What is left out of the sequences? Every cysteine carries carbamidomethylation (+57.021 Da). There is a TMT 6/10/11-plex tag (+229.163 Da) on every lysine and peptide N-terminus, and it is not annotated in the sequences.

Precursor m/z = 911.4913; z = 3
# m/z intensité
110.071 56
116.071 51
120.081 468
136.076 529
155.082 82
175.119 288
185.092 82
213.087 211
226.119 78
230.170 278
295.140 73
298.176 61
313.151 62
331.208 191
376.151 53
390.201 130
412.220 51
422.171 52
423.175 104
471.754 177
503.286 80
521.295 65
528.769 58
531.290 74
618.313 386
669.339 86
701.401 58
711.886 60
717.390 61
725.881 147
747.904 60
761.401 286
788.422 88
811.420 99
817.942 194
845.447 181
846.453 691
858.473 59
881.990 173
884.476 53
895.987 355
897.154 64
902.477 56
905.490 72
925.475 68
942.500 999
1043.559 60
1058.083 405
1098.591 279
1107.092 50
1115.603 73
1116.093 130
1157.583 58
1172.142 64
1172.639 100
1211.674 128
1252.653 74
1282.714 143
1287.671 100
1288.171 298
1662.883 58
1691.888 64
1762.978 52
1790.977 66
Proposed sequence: CLN[Deamidated]GLRETYLALGVPGASVAEGVR 99%
Modified residues: deamidation on N3 | Bond coverage: 15 of 23 | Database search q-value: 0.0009 | Observed mass: 2731.452 Da
Annotated peaks: 136.076 [Y immonium], 155.082 [int(PG)], 175.119 [y1], 226.119 [int(PGA)], 230.170 [cleaved tag], 313.151 [int(PGAS)], 331.208 [y3], 390.201 [b1], 412.220 [int(PGASV)], 471.754 [y10(2+)], 503.286 [b2], 528.769 [b7-NH3(2+)], 531.290 [y5], 618.313 [b3], 669.339 [b9(2+)], 717.390 [y7], 725.881 [b10(2+)], 761.401 [b11(2+)], 788.422 [b5], 817.942 [b12(2+)], 845.447 [y9], 846.453 [b13(2+)], 895.987 [b14(2+)], 905.490 [precursor-H2O(3+)], 925.475 [y10-NH3], 942.500 [y10], 1058.083 [y21(2+)], 1098.591 [y12], 1107.092 [y22-NH3(2+)], 1115.603 [y22(2+)], 1116.093 [y22(2+) isotope], 1157.583 [b8-NH3], 1172.142 [y23(2+)], 1172.639 [y23(2+) isotope], 1211.674 [y13], 1282.714 [y14], 1691.888 [b13], 1762.978 [a14], 1790.977 [b14]

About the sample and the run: The material is from Synechococcus elongatus PCC 7942 = FACHB-805. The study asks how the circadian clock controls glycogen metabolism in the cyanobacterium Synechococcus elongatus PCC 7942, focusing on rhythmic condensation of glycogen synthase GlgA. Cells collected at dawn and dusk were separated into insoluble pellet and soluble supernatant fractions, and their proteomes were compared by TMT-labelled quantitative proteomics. Recorded for this sample: strain: PCC 7942; time: dawn; extract: soluble supernatant fraction. Proteolysis: trypsin. The mass spectrometer used was Orbitrap Fusion Lumos, with HCD as the fragmentation method.